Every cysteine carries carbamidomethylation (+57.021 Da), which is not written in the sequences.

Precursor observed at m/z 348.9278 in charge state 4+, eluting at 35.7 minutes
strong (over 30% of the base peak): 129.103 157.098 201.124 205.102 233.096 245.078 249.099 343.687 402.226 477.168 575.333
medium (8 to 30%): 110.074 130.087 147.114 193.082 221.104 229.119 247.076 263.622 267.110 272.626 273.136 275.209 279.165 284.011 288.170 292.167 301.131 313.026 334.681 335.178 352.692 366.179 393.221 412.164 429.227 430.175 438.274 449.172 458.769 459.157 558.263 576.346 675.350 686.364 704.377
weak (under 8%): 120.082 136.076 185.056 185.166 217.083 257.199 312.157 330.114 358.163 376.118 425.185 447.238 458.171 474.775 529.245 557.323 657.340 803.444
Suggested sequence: TMDELVEHYKK
Est. probability: 0.99
Modifications: none
Molecular formula: C61H97N15O20S
Theoretical neutral mass: 1391.6755 Da
Precursor error: +4.7 ppm
Explained intensity: 79%
Protein's organism: Homo sapiens
Marked peaks: {"402.226": "y6++", "343.687": "y5-H2O++", "205.102": "a2", "575.333": "y4", "129.103": "y1-H2O", "233.096": "b2", "477.168": "b4", "249.099": "internal-EH-H2O", "245.078": "internal-DE", "201.124": "internal-VE-CO", "288.170": "y4++", "352.692": "y5++", "704.377": "y5", "438.274": "y3", "301.131": "internal-HY", "147.114": "y1", "366.179": "internal-VEH", "292.167": "internal-YK", "110.074": "imm(H)", "130.087": "y1-NH3", "267.110": "internal-EH", "275.209": "y2", "229.119": "internal-VE", "393.221": "y6-H2O++", "430.175": "internal-EHY", "273.136": "internal-HY-CO", "449.172": "a4", "247.076": "internal-MD", "459.157": "b4-H2O", "412.164": "internal-EHY-H2O", "686.364": "y5-H2O", "458.769": "y7++", "429.227": "internal-HYK", "217.083": "internal-DE-CO", "330.114": "b3-H2O", "529.245": "internal-VEHY", "557.323": "y4-H2O", "257.199": "y2-H2O", "803.444": "y6", "136.076": "imm(Y)", "358.163": "internal-DEL", "376.118": "internal-MDE"}

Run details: Sample organism: Homo sapiens. Fragmentation method: HCD.